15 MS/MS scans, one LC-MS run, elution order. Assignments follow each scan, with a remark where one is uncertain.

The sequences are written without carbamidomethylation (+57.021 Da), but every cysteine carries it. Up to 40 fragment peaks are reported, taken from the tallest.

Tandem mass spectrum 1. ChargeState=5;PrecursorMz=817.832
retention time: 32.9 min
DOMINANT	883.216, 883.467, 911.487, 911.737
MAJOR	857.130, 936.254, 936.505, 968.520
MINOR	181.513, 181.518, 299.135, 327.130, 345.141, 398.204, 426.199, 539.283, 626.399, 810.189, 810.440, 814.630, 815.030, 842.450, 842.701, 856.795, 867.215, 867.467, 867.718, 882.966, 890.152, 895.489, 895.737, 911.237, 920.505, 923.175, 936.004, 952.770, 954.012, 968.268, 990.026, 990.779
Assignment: ESGAVLYEAGRDAVVPPLAIRPARVEDHDDM(ox)LPILQR (prob. 60%)
Fragment annotation:
327.130,b4-H2O
345.141,b4
426.199,b5-H2O
539.283,b6-H2O
626.399,y5
856.795,y22 3+
857.130,y22 3+ M+1

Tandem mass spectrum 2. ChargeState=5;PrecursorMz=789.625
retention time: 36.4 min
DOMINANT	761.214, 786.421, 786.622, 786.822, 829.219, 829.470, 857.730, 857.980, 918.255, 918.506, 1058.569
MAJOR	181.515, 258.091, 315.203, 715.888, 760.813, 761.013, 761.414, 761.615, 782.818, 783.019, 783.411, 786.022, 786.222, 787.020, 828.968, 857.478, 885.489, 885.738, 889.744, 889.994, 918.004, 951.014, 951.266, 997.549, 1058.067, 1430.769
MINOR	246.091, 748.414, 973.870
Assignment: GSMNQNPLLAHAPLGTVKPVLFNNPPPEKVFGYTPAK (prob. 60%)
Fragment annotation:
258.091,b3-H2O
315.203,y3
715.888,y13 2+
748.414,y20 3+
760.813,y35 5+
761.013,y35 5+ M+1
761.214,y35 5+ M+2
761.414,y35 5+ M+3
783.411,y7
786.022,p-H2O 5+
786.222,p-NH3 5+
786.421,p-NH3 5+ M+1
786.622,p-NH3 5+ M+2
786.822,p-NH3 5+ M+3
1058.067,y19 2+
1058.569,y19 2+ M+1
1430.769,y13

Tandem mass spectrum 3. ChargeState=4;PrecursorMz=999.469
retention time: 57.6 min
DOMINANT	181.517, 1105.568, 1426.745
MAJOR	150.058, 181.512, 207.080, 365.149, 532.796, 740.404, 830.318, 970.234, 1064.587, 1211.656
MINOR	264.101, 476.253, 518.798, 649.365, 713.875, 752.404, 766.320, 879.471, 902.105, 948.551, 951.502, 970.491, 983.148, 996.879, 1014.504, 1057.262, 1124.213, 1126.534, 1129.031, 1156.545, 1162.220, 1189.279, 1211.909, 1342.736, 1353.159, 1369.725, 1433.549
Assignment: LGRVEANPNIFSAGPPM(ox)GGMGADPGGANKNIFDVDFTGGM (prob. 45%) or LGRVEANPNIFSAGPPMGGM(ox)GADPGGANKNIFDVDFTGGM (prob. 45%)
From protein: Cyclic nucleotide-binding domain-containing protein (CHLRE_17g706900v5, A0A2K3CPD1)
Protein's organism: Chlamydomonas reinhardtii
Fragment annotation (top candidate):
150.058,y1
207.080,y2
264.101,y3
365.149,y4
476.253,b9 2+
532.796,b10 2+
713.875,b14 2+
740.404,b7
951.502,b9
1064.587,b10
1211.656,b11
1369.725,b13
1426.745,b14

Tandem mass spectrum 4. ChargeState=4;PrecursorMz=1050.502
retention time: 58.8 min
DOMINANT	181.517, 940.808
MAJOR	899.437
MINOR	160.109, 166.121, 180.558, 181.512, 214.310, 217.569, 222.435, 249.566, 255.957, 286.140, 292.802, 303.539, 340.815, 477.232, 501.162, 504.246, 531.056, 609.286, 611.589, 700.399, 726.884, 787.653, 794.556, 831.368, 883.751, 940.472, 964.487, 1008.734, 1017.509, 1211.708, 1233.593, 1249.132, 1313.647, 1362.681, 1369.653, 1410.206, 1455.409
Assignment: GLDFAGMCADLSAAPPGAVLLLHACAHNPTGVDPSPEQWR (prob. 60%)
Fragment annotation:
286.140,b3
504.246,b5
899.437,y7
940.472,y26 3+
940.808,y26 3+ M+1
1249.132,y22 2+
1410.206,y26 2+

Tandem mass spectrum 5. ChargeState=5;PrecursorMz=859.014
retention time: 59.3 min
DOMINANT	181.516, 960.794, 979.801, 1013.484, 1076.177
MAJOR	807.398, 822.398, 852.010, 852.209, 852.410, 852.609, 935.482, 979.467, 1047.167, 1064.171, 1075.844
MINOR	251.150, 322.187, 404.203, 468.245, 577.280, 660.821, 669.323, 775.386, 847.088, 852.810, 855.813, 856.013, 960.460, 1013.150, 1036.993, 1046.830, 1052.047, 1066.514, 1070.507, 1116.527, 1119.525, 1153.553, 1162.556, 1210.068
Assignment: LHALEEEIMSTTGPEDERLEAIYDRIDELDPATFESR (prob. 90%)
Matched intensity: 47%
From protein: ABC transporter domain-containing protein (CHLRE_11g467781v5, A0A2K3D802)
Protein's organism: Chlamydomonas reinhardtii
Fragment annotation:
251.150,b2
322.187,b3
404.203,y7 2+
468.245,b8 2+
577.280,b10 2+
669.323,b12-H2O 2+
807.398,y7
822.398,b7
935.482,b8
960.460,y24 3+
960.794,y24 3+ M+1
979.467,y25 3+
1013.150,y26 3+
1046.830,y27 3+
1047.167,y27 3+ M+1
1066.514,b9
1070.507,y18 2+
1075.844,y28 3+
1076.177,y28 3+ M+1
1119.525,y29 3+
1153.553,b10

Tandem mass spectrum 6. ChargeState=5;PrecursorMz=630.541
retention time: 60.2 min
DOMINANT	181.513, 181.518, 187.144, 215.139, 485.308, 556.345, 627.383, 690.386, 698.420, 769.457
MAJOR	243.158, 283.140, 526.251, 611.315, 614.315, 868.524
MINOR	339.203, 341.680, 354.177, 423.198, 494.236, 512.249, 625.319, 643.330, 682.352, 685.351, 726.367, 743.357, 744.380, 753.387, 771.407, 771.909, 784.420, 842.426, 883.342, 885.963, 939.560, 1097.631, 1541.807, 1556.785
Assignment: TIVDDVTIAVEKAEGVEPGQASAVAAAAPLGAK (prob. 90%)
Matched intensity: 71%
From protein: Phototropin (PHOT, Q8LPD9)
Protein's organism: Chlamydomonas reinhardtii
Fragment annotation:
187.144,a2
215.139,b2
243.158,y5 2+
283.140,int. PGQ
339.203,int. APLG
354.177,int. PGQA
485.308,y5
512.249,int. PGQASA
526.251,b5-H2O
556.345,y6
625.319,b6-H2O
627.383,y7
643.330,b6
690.386,y16 2+
698.420,y8
726.367,b7-H2O
744.380,b7
769.457,y9
771.407,b15 2+
771.909,b15 2+ M+1
868.524,y10
939.560,y11
1097.631,y13
1541.807,b15

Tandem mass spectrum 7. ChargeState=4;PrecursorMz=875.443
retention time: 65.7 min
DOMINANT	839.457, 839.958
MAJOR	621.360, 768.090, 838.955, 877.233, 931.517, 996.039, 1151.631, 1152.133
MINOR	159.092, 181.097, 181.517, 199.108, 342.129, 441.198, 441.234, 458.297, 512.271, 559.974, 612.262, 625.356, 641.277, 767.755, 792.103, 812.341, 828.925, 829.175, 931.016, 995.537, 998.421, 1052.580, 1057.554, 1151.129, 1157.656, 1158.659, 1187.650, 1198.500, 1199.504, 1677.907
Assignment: GNPDEVEAWEAPTLELAPGFFAPKPVDYPTLK (prob. 90%)
Matched intensity: 78%
Fragment annotation:
159.092,W immonium
342.129,int. PDE
441.198,int. PDEV
441.234,int. PTLE
458.297,y4
612.262,b6
621.360,y5
625.356,int. PTLELA
641.277,int. PDEVEA
767.755,y21 3+
768.090,y21 3+ M+1
812.341,b8
838.955,y15 2+
839.457,y15 2+ M+1
839.958,y15 2+ M+2
931.016,y17 2+
931.517,y17 2+ M+1
995.537,y18 2+
996.039,y18 2+ M+1
998.421,b9
1151.129,y21 2+
1151.631,y21 2+ M+1
1152.133,y21 2+ M+2
1157.656,y10
1158.659,y10 M+1
1198.500,b11

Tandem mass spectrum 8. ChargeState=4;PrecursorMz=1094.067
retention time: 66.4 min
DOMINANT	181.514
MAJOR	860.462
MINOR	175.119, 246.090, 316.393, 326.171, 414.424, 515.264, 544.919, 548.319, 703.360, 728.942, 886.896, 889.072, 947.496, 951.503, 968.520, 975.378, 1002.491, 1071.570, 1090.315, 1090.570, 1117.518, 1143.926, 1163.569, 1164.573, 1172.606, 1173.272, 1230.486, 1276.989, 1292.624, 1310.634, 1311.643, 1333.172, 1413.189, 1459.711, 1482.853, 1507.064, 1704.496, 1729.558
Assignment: MNIGVSVIKPNDLEALQEALDKHSVTLFFSESPTNPYLR (prob. 60%)
Fragment annotation:
175.119,y1
246.090,b2
515.264,b5
548.319,y4
860.462,y7
947.496,y8
1163.569,y10
1164.573,y10 M+1
1292.624,y11-H2O
1310.634,y11
1311.643,y11 M+1

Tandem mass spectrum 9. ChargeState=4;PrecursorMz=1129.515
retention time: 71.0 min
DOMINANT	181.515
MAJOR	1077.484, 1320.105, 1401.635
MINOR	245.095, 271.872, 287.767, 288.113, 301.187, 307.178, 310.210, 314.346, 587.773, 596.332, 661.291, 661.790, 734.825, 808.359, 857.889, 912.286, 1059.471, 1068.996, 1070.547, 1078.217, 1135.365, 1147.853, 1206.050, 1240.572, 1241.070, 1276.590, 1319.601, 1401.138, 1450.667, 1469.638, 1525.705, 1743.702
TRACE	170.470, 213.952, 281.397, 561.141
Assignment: ELLQHEDPDPM(ox)FFVYSAACLYYMGMYKEAEEQALQGPK (prob. 90%)
Matched intensity: 47%
Fragment annotation:
301.187,y3
587.773,b10 2+
661.291,b11 2+
661.790,b11 2+ M+1
734.825,b12 2+
808.359,b13 2+
857.889,b14 2+
1059.471,b9-H2O
1070.547,y10
1077.484,b9
1240.572,y21 2+
1241.070,y21 2+ M+1
1319.601,y23 2+
1320.105,y23 2+ M+1
1401.138,y24 2+
1401.635,y24 2+ M+1
1450.667,y25 2+

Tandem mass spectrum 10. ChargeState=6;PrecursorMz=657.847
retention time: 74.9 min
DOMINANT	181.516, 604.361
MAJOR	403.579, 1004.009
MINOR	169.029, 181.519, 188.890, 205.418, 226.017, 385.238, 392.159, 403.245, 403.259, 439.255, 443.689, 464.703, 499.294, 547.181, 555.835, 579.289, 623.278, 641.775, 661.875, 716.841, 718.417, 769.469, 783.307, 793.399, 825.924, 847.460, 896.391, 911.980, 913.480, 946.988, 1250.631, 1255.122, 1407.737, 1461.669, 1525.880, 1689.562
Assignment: NHLEECLAFGRPLLIENIEEELDPLLDPVLERR (prob. 90%)
Matched intensity: 57%
Fragment annotation:
385.238,y6 2+
392.159,b6 2+
403.245,y10 3+
403.579,y10 3+ M+1
439.255,int. LDPL
499.294,y8 2+
555.835,y9 2+
604.361,y10 2+
623.278,b5
661.875,y11 2+
718.417,y12 2+
769.469,y6
783.307,b6
793.399,b20 3+
825.924,b14 2+
847.460,y14 2+
896.391,b7
911.980,y15 2+
946.988,b16 2+
1004.009,b17 2+

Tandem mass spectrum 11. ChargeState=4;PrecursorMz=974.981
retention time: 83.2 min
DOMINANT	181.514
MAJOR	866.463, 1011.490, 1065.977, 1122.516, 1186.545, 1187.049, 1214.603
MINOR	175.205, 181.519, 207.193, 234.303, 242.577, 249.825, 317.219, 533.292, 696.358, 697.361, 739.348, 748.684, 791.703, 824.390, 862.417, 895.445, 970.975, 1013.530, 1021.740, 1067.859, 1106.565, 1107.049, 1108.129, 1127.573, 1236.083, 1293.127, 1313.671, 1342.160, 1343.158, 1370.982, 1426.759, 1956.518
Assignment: FKGEM(ox)ITEQDMFRDTIGDLQVLVSNFGLYTDLGK (prob. 50%) or FKGEMITEQDM(ox)FRDTIGDLQVLVSNFGLYTDLGK (prob. 40%)
From protein: Uncharacterized protein (CHLRE_09g392282v5, A0A2K3DE97)
Protein's organism: Chlamydomonas reinhardtii
Fragment annotation (top candidate):
317.219,y3
533.292,y5
696.358,y6
748.684,b19 3+
824.390,b21 3+
866.463,y8
1013.530,y9
1065.977,b18 2+
1067.859,b28 3+
1122.516,b19 2+
1127.573,y10
1186.545,b20 2+
1187.049,b20 2+ M+1
1214.603,y11
1236.083,b21 2+
1313.671,y12
1342.160,b23 2+
1426.759,y13

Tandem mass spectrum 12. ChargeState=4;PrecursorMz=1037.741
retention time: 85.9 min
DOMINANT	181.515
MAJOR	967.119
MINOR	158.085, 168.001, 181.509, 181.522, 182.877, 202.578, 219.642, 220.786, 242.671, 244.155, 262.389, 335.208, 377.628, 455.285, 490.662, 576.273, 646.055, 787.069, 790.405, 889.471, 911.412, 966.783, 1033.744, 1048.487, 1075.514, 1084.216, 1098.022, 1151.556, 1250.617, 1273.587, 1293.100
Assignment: RLDVGEGNYAKELEEDFEVYDALNQVMMVTLANESR (prob. 60%)
Fragment annotation:
576.273,y5
790.405,y7
889.471,y8
966.783,b25 3+
967.119,b25 3+ M+1
1075.514,b10
1151.556,y10
1250.617,y11

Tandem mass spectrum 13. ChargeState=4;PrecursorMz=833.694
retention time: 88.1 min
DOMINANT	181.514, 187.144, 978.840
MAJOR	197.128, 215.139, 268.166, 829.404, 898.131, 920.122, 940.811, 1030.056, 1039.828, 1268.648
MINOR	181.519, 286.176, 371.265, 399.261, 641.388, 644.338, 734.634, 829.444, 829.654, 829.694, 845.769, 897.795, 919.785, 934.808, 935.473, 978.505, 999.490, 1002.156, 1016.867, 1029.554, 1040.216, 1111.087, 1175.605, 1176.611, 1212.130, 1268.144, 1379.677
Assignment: LTAILEGVNAEYSMLLEQVKRAEDDLLAAR (prob. 90%)
Matched intensity: 59%
From protein: Flagellar-associated protein 59 (FAP59, A0A0A1H1F6)
Protein's organism: Chlamydomonas reinhardtii
Fragment annotation:
187.144,a2
197.128,b2-H2O
215.139,b2
268.166,b3-H2O
286.176,b3
371.265,a4
399.261,b4
641.388,b6
829.444,p-NH3 4+
829.694,p-NH3 4+ M+1
845.769,y22 3+
897.795,y24 3+
898.131,y24 3+ M+1
940.811,y25 3+
978.505,y26 3+
978.840,y26 3+ M+1
1029.554,y18 2+
1030.056,y18 2+ M+1
1111.087,y19 2+
1175.605,y20 2+
1268.144,y22 2+
1268.648,y22 2+ M+1

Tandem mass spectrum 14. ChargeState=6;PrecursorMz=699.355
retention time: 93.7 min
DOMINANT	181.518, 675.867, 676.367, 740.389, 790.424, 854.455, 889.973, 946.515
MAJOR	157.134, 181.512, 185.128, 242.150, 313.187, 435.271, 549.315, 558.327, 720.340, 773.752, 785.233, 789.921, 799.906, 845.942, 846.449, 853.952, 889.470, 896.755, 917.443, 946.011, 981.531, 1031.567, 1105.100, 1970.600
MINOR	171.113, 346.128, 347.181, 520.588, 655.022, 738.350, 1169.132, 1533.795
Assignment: AAVASDTFVPDHCATLAQQFVALAQVEGDRFAAALNFLR (prob. 90%)
Matched intensity: 49%
From protein: Central pair complex 1 (CPC1, Q6J4H1)
Protein's organism: Chlamydomonas reinhardtii
Fragment annotation:
242.150,b3
313.187,b4
435.271,y3
549.315,y4
675.867,y12 2+
676.367,y12 2+ M+1
740.389,y13 2+
789.921,y14 2+
790.424,y14 2+ M+1
853.952,y15 2+
854.455,y15 2+ M+1
889.470,y16 2+
889.973,y16 2+ M+1
946.011,y17 2+
981.531,y18 2+

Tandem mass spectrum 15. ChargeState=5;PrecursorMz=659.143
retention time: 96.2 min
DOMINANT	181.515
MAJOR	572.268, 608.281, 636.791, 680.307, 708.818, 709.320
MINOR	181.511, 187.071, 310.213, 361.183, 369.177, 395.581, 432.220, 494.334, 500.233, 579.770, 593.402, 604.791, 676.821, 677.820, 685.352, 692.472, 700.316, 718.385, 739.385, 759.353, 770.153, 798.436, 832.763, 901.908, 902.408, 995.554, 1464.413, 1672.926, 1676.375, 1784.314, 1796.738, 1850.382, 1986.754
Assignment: DALGSAGIIPVLLAVVADTVGSGGGGGTM(ox)GHLAGER (prob. 90%)
Matched intensity: 58%
From protein: Cilia- and flagella-associated protein 69 ARM repeats domain-containing protein (CHLRE_03g168200v5, A0A2K3DWV9)
Protein's organism: Chlamydomonas reinhardtii
Fragment annotation:
187.071,b2
310.213,int. IPV
361.183,y3
432.220,y4
494.334,int. PVLLA
572.268,b7
579.770,y12 2+
593.402,int. PVLLAV
604.791,y14-CH4SO 2+
608.281,y13 2+
636.791,y14 2+
676.821,y16-CH4SO 2+
680.307,y15 2+
685.352,b8
708.818,y16 2+
709.320,y16 2+ M+1
739.385,y7
798.436,b9
901.908,y20 2+
902.408,y20 2+ M+1

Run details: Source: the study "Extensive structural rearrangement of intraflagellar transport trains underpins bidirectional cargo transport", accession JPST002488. The sample analysed here came from Chlamydomonas reinhardtii. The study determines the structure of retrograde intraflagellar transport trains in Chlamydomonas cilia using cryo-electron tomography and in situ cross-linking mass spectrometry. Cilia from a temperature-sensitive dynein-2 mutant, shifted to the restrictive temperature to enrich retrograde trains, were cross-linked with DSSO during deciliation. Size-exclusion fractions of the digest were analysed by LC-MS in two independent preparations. Sample conditions: strain: CC-4422 (dhc1b-3, mt+); genotype: dhc1b-3 temperature-sensitive dynein-2 heavy chain mutant; material: cilia; treatment: 34 °C for 10 hours, in situ DSSO cross-linking; medium: Tris-acetate-phosphate (TAP); extract: DSSO cross-linked peptides, size exclusion chromatography fraction; fraction: SEC B2. Proteins were cut into peptides with trypsin. The spectra were recorded on Orbitrap Eclipse.